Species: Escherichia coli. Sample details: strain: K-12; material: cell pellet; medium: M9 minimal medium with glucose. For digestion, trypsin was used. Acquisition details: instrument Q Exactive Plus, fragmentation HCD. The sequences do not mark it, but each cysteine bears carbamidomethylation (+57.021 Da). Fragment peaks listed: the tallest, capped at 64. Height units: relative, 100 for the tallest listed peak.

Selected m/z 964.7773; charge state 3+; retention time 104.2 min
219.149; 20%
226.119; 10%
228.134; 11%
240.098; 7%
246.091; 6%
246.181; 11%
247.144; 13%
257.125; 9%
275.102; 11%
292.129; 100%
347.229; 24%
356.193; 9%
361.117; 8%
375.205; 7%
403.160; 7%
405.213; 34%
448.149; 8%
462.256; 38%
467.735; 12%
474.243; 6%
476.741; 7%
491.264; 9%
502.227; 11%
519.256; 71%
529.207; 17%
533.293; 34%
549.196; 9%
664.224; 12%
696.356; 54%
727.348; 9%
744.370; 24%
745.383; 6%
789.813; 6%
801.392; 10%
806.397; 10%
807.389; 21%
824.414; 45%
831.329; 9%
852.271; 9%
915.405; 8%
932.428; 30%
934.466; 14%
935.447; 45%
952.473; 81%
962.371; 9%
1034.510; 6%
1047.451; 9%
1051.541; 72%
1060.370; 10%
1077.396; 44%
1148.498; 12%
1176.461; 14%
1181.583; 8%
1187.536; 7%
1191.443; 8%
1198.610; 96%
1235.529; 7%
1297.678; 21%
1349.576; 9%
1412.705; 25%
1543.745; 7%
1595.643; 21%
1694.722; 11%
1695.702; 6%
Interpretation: YQLNPQGMDTSNMDVFVQQYADTVK
Reliability: almost certain
Also possible: none
Mods: none; Monoisotopic mass: 2891.3106 Da; Intensity explained: 87%; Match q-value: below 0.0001; Protein's organism: Escherichia coli; Measured neutral mass: 2891.310 Da
Fragment assignments: y(2) +VK = 246.181, y(3) +T = 347.229, y(4) +D = 462.256, y(5) +A = 533.293, y(6) +Y = 696.356, y(7) +Q = 824.414, y(8) +Q = 952.473, y(8) 2+ = 476.741, y(9) +V = 1051.541, y(10) +F = 1198.610, y(11) +V = 1297.678, y(12) +D = 1412.705, y(13) +M = 1543.745, y(21) 2+ = 1187.536, b(2) +YQ = 292.129, b(3) +L = 405.213, b(4) +N = 519.256, b(6) +PQ = 744.370, b(7) +G = 801.392, b(8) +M = 932.428, b(9) +D = 1047.451, b(10) +T = 1148.498, b(11) +S = 1235.529, b(12) +N = 1349.576, b(14) +MD = 1595.643, b(15) +V = 1694.722, y(7)-H2O = 806.397, y(7)-NH3 = 807.389, y(8)-H2O = 934.466, y(8)-NH3 = 935.447, y(8)-H2O 2+ = 467.735, y(9)-NH3 = 1034.510, y(10)-NH3 = 1181.583, b(2)-NH3 = 275.102, b(4)-NH3 = 502.227, b(8)-NH3 = 915.405, a(4) = 491.264, int VF-CO = 219.149, int PQ = 226.119, int LN = 228.134, int NM = 246.091, int VF = 247.144, int QQ = 257.125, int QLN = 356.193, int NMD = 361.117, int FVQ = 375.205, int SNMD = 448.149, int PQGMD = 529.207